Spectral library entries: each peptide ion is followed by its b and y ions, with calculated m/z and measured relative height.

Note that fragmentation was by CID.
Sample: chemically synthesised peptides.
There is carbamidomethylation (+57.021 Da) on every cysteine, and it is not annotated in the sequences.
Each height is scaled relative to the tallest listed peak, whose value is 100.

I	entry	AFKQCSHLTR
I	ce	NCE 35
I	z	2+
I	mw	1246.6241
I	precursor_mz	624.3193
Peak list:
515.267/100.0 = y8++; 901.431/77.0 = y7; 773.372/52.0 = y6; 613.342/21.0 = y5; 276.167/15.0 = y2; 526.310/15.0 = y4
588.801/15.0 = y9++; 475.266/14.0 = b4; 972.472/12.0 = b8; 1029.526/12.0 = y8; 859.388/11.0 = b7; 389.251/10.0 = y3
1073.520/7.0 = b9; 486.740/6.0 = b8++; 722.329/5.0 = b6; 347.208/4.0 = b3; 451.219/2.0 = y7++; 219.113/1.0 = b2
307.174/1.0 = y5++

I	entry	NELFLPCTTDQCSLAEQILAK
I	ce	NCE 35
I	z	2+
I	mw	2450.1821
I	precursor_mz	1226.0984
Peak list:
1834.867/100.0 = y16; 917.937/68.0 = y16++; 974.479/33.0 = y17++; 617.329/11.0 = b5; 504.245/10.0 = b4; 1048.014/10.0 = y18++
1947.951/9.0 = y17; 1104.556/8.0 = y19++; 1260.662/8.0 = y11; 1375.689/8.0 = y12; 772.456/7.0 = y7; 1476.736/7.0 = y13
1577.784/7.0 = y14; 572.377/6.0 = y5; 1132.603/6.0 = y10; 972.572/5.0 = y9; 701.419/4.0 = y6; 975.460/4.0 = b8
357.177/3.0 = b3; 885.540/3.0 = y8; 1191.535/3.0 = b10; 1319.594/3.0 = b11; 1076.508/2.0 = b9; 1479.624/2.0 = b12
1679.740/2.0 = b14; 1737.815/2.0 = y15; 1750.777/2.0 = b15; 1879.820/2.0 = b16; 444.318/1.0 = y4; 688.348/1.0 = y12++
874.413/1.0 = b7

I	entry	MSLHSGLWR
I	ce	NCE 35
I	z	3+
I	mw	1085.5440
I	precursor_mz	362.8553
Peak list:
478.259/100.0 = y8++; 469.223/27.0 = b4; 378.201/9.0 = y6++; 434.743/6.0 = y7++; 474.282/3.0 = y3; 219.080/2.0 = b2
235.115/2.0 = b4++; 309.672/2.0 = y5++; 531.304/2.0 = y4; 618.336/2.0 = y5

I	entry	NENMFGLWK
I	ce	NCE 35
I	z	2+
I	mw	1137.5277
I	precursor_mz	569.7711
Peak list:
895.449/100.0 = y7; 650.366/38.9 = y5; 503.298/32.6 = y4; 781.407/31.6 = y6; 244.093/28.4 = b2; 333.192/21.1 = y2
489.176/17.9 = b4; 512.750/11.6 = y8++; 358.136/10.5 = b3; 636.245/9.5 = b5; 806.350/9.5 = b7; 446.276/6.3 = y3
992.429/6.3 = b8; 693.266/4.2 = b6; 325.687/3.2 = y5++; 391.207/3.2 = y6++; 448.228/3.2 = y7++; 1024.492/2.1 = y8

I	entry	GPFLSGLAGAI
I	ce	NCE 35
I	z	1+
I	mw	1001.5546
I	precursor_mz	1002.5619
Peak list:
871.467/100.0 = b10; 743.409/50.7 = b8; 672.372/30.1 = b7; 800.430/27.4 = b9; 701.419/23.3 = y8; 502.266/9.6 = b5
559.287/9.6 = b6; 588.335/6.8 = y7; 848.488/5.5 = y9; 501.303/4.1 = y6; 415.234/2.7 = b4; 302.150/1.4 = b3
444.282/1.4 = y5; 945.540/1.4 = y10

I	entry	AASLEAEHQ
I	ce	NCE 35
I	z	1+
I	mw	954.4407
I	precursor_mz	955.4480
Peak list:
809.379/100.0 = b8; 813.374/16.0 = y7; 484.215/12.0 = y4; 672.320/7.0 = b7; 726.342/7.0 = y6; 284.135/6.0 = y2
613.258/6.0 = y5; 413.178/4.0 = y3; 472.240/2.0 = b5; 543.277/2.0 = b6; 884.411/1.0 = y8

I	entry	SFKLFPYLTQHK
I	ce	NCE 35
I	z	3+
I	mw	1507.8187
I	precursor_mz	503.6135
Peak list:
637.866/100.0 = y10++; 626.362/64.0 = y5; 513.278/60.0 = y4; 443.743/46.0 = y7++; 623.355/37.0 = b5; 360.708/35.0 = b6++
883.471/34.0 = b7; 573.819/33.0 = y9++; 517.277/17.0 = y8++; 681.864/17.0 = b11++; 789.425/17.0 = y6; 313.685/14.0 = y5++
886.478/12.0 = y7; 442.239/10.0 = b7++; 476.287/10.0 = b4; 720.408/10.0 = b6; 235.108/8.0 = b2; 284.172/7.0 = y2
412.230/7.0 = y3; 395.216/5.0 = y6++; 549.305/4.0 = b9++; 711.401/4.0 = y11++; 257.143/3.0 = y4++; 363.203/3.0 = b3
996.555/3.0 = b8; 147.113/1.0 = y1

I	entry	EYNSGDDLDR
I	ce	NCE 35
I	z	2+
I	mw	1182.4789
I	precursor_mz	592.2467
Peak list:
690.305/100.0 = y6; 777.337/74.2 = y7; 518.257/51.6 = y4; 389.172/48.4 = y7++; 891.380/45.2 = y8; 290.146/41.9 = y2
633.284/35.5 = y5; 403.230/22.6 = y3; 446.194/22.6 = y8++; 494.188/16.1 = b4; 293.113/12.9 = b2; 551.210/12.9 = b5
175.119/9.7 = y1; 527.725/9.7 = y9++; 1009.375/9.7 = b9; 407.156/6.5 = b3; 781.263/3.2 = b7; 894.348/3.2 = b8
1054.444/3.2 = y9

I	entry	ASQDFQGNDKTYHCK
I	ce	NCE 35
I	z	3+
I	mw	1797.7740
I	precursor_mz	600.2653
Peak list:
756.830/100.0 = y12++; 820.860/67.0 = y13++; 699.317/44.0 = y11++; 561.753/25.0 = y9++; 625.783/13.0 = y10++; 864.376/11.0 = y14++
826.842/9.0 = b14++; 418.708/7.0 = y6++; 546.241/6.0 = b10++; 549.230/6.0 = b5; 836.408/6.0 = y6; 402.162/5.0 = b4
708.313/4.0 = y5; 746.826/4.0 = b13++; 848.353/4.0 = b8; 307.143/3.0 = y2; 444.202/3.0 = y3; 533.243/3.0 = y8++
677.289/3.0 = b6; 476.221/2.0 = y7++; 607.266/2.0 = y4; 678.297/2.0 = b12++; 963.380/2.0 = b9

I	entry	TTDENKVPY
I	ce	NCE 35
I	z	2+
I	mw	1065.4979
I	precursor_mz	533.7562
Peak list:
788.378/100.0 = b7; 279.134/85.0 = y2; 443.219/7.0 = b8++; 864.410/7.0 = y7; 689.310/6.0 = b6; 182.081/2.0 = y1
203.103/2.0 = b2; 378.202/2.0 = y3; 620.340/2.0 = y5; 447.172/1.0 = b4; 749.383/1.0 = y6